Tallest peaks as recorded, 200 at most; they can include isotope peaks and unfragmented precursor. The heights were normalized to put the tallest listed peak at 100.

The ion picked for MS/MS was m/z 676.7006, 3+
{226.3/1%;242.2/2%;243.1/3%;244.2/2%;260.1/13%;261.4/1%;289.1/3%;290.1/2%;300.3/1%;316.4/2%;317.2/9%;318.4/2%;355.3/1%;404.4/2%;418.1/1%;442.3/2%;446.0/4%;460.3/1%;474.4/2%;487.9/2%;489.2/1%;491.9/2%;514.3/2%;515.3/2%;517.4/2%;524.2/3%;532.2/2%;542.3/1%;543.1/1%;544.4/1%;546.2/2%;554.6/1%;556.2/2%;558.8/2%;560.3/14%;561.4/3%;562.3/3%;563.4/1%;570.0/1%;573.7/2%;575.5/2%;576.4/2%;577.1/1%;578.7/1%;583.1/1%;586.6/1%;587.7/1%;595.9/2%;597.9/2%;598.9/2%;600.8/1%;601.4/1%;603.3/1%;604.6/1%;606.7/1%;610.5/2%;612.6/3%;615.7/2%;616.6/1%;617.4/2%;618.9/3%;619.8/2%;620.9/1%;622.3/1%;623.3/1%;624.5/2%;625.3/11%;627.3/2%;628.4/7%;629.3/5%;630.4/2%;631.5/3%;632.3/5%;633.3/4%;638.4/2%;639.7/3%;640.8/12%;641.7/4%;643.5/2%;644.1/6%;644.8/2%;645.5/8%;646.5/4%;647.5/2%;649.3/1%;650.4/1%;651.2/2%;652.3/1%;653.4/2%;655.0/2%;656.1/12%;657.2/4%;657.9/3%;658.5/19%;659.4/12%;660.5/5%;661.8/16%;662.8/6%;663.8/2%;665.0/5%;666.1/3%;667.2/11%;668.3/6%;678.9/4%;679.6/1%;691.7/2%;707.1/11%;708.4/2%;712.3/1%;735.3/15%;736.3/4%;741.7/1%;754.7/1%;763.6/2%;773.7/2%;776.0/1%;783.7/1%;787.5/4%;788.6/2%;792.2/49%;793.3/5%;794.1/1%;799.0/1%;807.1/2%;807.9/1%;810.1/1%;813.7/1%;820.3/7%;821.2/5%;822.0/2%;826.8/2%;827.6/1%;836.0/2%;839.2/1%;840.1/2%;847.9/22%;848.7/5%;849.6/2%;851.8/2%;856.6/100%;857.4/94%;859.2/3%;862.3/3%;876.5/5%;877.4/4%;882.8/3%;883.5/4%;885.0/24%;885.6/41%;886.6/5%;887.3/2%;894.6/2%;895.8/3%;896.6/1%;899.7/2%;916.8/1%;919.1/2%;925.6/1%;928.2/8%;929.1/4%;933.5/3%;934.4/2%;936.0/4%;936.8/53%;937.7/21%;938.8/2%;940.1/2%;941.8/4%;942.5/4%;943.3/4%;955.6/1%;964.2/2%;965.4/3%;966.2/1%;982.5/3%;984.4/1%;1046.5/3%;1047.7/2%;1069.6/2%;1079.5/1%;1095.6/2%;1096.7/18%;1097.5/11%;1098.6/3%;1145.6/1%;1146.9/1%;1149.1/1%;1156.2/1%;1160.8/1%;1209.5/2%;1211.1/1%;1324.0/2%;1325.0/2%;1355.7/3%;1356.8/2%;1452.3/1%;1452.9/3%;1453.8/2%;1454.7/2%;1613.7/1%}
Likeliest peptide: (cam)-VC(cam)ENIPIVLC(cam)GNKVDIK
Confidence: 85%
Modified residues: carbamidomethylation on the N-terminus, carbamidomethylation on C2 and carbamidomethylation on C10
Monoisotopic mass: 2027.0544 Da
Precursor mass error: +12.6 ppm
Explained intensity: 34%
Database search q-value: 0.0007
Observed mass: 2027.080 Da
Identified fragments: 856.6 y15^2, 936.8 y16^2, 792.2 y14^2, 885.0 b15^2, 847.9 y15-H2O^2 or y15-NH3^2, 735.3 y13^2, 560.3 b4, 260.1 y2, 317.2 b2, 645.5 a5, 628.4 b10^2, 941.8 b16^2, 883.5 b7, 933.5 y8, 561.4 b4 isotope, 982.5 b8, 289.1 a2, 1355.7 y12, 773.7 y7, 491.9 b8^2, 1356.8 y12 isotope, 934.4 y8 isotope

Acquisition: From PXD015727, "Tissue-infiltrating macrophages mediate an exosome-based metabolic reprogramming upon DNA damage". Sample source (organism): Mus musculus. The sample: run type: fraction series; material: bone marrow-derived macrophage conditioned medium; medium: serum-free medium; time: 24 hours culture; extract: SDS-PAGE gel slices, in-gel trypsin digest. Digestion protease: trypsin. MS used: LTQ Orbitrap. Fragments were measured at unit resolution, so match them within 0.5 m/z.